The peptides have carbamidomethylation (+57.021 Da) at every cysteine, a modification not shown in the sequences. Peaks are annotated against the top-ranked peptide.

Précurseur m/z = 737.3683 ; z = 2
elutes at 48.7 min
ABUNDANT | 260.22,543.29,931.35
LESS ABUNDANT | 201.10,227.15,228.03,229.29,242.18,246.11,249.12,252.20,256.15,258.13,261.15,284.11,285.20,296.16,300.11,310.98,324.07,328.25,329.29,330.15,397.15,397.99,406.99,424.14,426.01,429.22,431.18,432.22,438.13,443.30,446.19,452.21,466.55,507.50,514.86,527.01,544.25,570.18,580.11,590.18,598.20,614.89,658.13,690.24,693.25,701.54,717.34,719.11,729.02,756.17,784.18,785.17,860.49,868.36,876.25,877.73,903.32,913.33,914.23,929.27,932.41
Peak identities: 260.22 y2, 446.19 y3, 543.29 y4, 690.24 y5, 614.89 y9 2+, 246.11 b3, 598.20 b6, 784.18 b7, 931.35 b8, 242.18 y2-H2O, 429.22 y3-NH3, 913.33 b8-H2O, 544.25 y4 13C, 785.17 b7 13C, 932.41 b8 13C
Best candidate: ASSTNHWFPWLK
Probability: 0.99
Other possibilities: none close
Modifications: none
Molecular formula: C71H96N18O17
Theoretical neutral mass: 1472.7201 Da
Bonds covered: 6 of 11
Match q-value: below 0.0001
Species: Bacillus subtilis
Order not fixed by the main ion series: A1-S3, T4-H6, L11-K12

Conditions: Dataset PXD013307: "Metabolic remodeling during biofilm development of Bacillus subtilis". Sample from Bacillus subtilis subsp. subtilis NCIB 3610 = ATCC 6051 = DSM 10. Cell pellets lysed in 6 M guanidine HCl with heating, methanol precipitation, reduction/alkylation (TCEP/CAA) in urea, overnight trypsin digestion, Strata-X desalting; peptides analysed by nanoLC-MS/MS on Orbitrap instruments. Sample details: strain: NCIB 3610; material: pellicle biofilm cells; time: 32 h. Peptides were produced with trypsin as the protease. Which fragmentation method? HCD. Low-resolution MS/MS; allow 0.5 m/z on fragment masses.